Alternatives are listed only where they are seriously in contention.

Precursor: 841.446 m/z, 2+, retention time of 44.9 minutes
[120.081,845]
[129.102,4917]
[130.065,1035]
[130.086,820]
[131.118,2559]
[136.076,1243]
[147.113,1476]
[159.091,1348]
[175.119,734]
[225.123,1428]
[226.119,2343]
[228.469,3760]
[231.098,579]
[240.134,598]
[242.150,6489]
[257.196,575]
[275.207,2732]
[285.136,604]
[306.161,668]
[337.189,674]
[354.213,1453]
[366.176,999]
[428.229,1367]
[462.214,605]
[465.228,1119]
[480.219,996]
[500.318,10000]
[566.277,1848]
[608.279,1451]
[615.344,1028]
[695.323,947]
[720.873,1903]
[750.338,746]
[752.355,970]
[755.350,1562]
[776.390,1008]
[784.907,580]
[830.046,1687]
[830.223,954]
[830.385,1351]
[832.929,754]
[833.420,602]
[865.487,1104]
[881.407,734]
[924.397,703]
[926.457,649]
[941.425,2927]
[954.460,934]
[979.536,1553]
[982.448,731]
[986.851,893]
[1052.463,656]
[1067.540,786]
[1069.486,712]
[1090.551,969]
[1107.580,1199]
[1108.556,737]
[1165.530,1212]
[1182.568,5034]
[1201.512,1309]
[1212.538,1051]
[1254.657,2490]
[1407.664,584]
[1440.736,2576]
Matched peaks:
147.113  y1
275.207  y2
500.318  y4
615.344  y5
865.487  y7
979.536  y8
1107.580  y9
1254.657  y10
1440.736  y11
720.873  y11++
784.907  y12++
242.150  b2
428.229  b3
954.460  b7
1067.540  b8
1182.568  b9
1407.664  b11
129.102  y1-H2O
130.086  y1-NH3
257.196  y2-H2O
1090.551  y9-NH3
776.390  y12-NH3++
225.123  b2-NH3
1165.530  b9-NH3
926.457  a7
832.929  precursor-NH3++
226.119  internal-PQ
354.213  internal-PQK
366.176  internal-HLD
462.214  internal-QWF
480.219  internal-NHLD
120.081  F immonium
159.091  W immonium
Best candidate: LQWFQNHLDPQKK [near certain]
Mods: none | Calculated mass: 1680.8736 Da | Bond coverage: 11 of 12 | From protein: Translation machinery-associated protein 16 (TMA16, Q96EY4) | Measured neutral mass: 1680.877 Da | Order not fixed by the main ion series: P10-Q11

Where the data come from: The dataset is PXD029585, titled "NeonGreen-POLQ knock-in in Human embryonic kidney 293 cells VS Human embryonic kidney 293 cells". Sample from Homo sapiens. Recorded for this sample: strain: HEK-293T; material: nuclear extract; extract: mNeonGreen-Trap immunoprecipitation. Cleavage enzyme: trypsin. Mass spectrometer: Orbitrap Exploris 480. Fragmentation method: HCD.